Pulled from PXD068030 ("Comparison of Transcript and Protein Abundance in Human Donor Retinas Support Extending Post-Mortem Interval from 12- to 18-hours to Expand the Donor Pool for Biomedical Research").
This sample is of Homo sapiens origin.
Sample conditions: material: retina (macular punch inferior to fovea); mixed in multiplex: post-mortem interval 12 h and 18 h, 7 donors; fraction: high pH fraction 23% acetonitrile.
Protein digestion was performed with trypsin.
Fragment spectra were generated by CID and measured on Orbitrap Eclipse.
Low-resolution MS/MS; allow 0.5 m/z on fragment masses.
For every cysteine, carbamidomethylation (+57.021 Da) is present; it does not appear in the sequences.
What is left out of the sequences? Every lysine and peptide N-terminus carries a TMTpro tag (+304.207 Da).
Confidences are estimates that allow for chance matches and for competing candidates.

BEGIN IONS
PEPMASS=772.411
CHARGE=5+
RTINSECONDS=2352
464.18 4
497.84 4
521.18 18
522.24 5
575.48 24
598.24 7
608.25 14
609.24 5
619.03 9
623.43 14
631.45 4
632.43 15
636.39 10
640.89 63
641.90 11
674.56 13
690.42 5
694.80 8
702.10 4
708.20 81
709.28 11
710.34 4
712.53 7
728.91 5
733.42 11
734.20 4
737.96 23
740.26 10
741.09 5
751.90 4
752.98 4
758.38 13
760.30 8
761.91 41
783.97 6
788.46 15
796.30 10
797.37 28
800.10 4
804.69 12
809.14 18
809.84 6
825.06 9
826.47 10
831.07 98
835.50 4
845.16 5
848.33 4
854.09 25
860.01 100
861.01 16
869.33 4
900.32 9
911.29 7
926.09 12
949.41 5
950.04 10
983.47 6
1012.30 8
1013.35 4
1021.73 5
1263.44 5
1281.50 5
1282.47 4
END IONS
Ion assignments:
y4	464.18
y5 +G	521.18
y6 +S	608.25
y8 +ST	796.30
y10 +TD	1012.30
y13 +PTA	1281.50
b14^3	797.37
b15^3 +T	831.07
b18^3 +SPT	926.09
y13-18	1263.44
y16-18^2	761.91
b16^3 or y18-18^2	860.01
y5+i	522.24
y6+i	609.24
y10+i	1013.35
y13+i	1282.47
Match: QEKPAEKPAETPVATSPTATDSTSGDSSR
Conf.: near certain, 99%
Elemental formula: C144[13C]21H272N38[15N]6O60 | Monoisotopic mass: 3857.0112 Da | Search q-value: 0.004 | Protein: UV excision repair protein RAD23 homolog B (RAD23B, P54727) | Protein positions: 145-173